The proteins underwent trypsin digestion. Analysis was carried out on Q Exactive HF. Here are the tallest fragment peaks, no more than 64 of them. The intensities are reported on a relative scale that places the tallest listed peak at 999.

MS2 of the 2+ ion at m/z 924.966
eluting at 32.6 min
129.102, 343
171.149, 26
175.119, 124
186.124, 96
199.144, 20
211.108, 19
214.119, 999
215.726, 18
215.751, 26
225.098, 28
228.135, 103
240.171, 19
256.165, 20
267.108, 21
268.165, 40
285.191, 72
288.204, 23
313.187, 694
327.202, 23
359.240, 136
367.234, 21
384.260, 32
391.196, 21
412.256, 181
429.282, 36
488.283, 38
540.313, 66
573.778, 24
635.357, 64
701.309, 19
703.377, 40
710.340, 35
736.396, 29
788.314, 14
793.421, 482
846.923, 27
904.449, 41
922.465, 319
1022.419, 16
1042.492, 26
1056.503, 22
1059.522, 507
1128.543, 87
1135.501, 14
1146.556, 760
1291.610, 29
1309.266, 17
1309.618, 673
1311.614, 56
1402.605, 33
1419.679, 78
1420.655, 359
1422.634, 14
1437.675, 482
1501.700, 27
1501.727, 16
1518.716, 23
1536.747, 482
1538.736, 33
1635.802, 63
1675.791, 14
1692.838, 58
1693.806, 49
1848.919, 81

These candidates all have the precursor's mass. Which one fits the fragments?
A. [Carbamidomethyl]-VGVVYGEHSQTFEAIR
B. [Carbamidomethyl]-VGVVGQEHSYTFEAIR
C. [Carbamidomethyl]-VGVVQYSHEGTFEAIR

Choice C, [Carbamidomethyl]-VGVVQYSHEGTFEAIR.

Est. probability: 90%
Ion assignments: 214.119 b_2, 1146.556 y_10, 313.187 b_3, 1309.618 y_11, 1059.522 y_9, 793.421 y_7, 1437.675 y_12, 1536.747 y_13, 1420.655 y_12-NH3, 129.102 a_1, 922.465 y_8, 412.256 b_4, 359.240 y_3, 175.119 y_1, 228.135 internal VQ, 186.124 a_2, 1128.543 y_10-H2O, 1848.919 prec, 1419.679 y_12-H2O, 285.191 a_3, 540.313 b_5, 635.357 y_5, 1635.802 y_14, 1692.838 y_15, 904.449 y_8-H2O, 703.377 b_6, 488.283 y_4, 710.340 y_12-H2O²⁺, 384.260 a_4, 1291.610 y_11-H2O, 736.396 y_6, 225.098 internal SH, 846.923 y_15²⁺, 1042.492 y_9-NH3, 171.149 internal VV-CO, 573.778 y_10²⁺, 327.202 internal VVQ, 288.204 y_2, 1056.503 b_9, 391.196 internal VQY, 267.108 internal HE, 199.144 internal VV, 256.165 internal GVV